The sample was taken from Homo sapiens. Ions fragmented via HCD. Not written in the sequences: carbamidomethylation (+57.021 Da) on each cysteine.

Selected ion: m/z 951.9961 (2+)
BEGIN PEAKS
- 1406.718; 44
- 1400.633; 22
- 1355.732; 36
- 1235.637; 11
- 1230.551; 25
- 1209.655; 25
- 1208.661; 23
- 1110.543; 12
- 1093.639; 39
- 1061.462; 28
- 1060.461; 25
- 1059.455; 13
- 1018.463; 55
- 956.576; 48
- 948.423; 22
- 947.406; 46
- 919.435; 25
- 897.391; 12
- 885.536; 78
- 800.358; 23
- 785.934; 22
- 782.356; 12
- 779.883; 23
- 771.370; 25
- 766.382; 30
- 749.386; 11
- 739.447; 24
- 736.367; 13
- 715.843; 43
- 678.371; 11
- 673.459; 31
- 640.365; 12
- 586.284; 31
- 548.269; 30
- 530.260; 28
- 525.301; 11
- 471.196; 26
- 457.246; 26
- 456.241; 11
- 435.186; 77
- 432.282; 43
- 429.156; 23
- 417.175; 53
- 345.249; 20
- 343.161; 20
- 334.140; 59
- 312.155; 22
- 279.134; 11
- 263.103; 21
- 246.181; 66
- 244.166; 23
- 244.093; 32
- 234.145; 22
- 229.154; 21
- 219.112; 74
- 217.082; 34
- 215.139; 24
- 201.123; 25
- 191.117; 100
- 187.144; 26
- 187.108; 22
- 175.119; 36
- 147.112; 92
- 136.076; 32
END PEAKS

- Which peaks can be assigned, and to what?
  147.11 [y1 +K] | 246.18 [y2 +V] | 345.25 [y3 +V] | 432.28 [y4 +S] | 673.46 [y6 +KL] | 885.54 [y8 +PD] | 956.58 [y9 +A] | 1093.64 [y10 +H] | 1208.66 [y11 +D] | 1355.73 [y12 +F] | 678.37 [y12 2+] | 219.11 [b2 +AF] | 334.14 [b3 +D] | 435.19 [b4 +T] | 548.27 [b5 +L] | 1018.46 [b9] | 1230.55 [b11 +PD] | 736.37 [b13 2+ +KL] | 779.88 [b14 2+ +S] | 229.15 [y2-NH3] | 417.18 [b4-H2O] | 530.26 [b5-H2O] | 771.37 [b14-NH3 2+] | 191.12 [a2] | 187.11 [int(SV)] | 187.14 [int(TL-CO)] | 201.12 [int(LS)] | 215.14 [int(TL)] | 217.08 [int(DT)] | 263.10 [int(FD)] | 471.20 [int(FDHA)] | 640.37 [int(PDKLSV)] | 1209.66 [y11 13C]

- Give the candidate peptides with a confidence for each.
  AFDTLFDHAPDKLSVVK, high, 99%

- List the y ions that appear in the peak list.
  y1, y2, y3, y4, y6, y8, y9, y10, y11 and y12.

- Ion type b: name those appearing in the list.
  b2, b3, b4, b5, b9, b11, b13 and b14.

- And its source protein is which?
  Beta-parvin (PARVB, Q9HBI1), residues 241 to 257.

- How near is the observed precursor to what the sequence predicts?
  m/z calculated: 952.0016. Resulting error: -5.8 ppm.